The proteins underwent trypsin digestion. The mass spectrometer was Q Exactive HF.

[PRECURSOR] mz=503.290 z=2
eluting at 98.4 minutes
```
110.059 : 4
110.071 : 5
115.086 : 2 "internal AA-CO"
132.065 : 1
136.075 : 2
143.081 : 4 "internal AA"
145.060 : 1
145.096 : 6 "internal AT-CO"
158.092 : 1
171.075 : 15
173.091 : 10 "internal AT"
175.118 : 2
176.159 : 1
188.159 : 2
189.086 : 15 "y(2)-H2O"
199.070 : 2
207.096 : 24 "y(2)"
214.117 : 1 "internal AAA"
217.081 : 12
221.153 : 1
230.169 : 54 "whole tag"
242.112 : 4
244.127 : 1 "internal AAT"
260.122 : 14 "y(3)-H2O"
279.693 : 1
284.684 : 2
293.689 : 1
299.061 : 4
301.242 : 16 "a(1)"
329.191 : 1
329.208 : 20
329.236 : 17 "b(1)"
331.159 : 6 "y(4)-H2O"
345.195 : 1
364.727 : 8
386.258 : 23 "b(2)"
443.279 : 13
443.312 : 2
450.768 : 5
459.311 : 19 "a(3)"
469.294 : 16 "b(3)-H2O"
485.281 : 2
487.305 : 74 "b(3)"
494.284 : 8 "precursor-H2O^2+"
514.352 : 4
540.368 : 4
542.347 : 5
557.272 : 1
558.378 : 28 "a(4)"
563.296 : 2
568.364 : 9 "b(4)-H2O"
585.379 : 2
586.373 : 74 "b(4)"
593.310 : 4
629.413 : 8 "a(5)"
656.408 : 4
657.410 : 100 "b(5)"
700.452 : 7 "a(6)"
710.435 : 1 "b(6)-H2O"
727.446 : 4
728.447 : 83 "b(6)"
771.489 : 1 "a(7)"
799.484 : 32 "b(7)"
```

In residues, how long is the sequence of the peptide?
9 residues long.

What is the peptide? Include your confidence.
(+229.16)-VGTVAAATS, 99%

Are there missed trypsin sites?
Zero.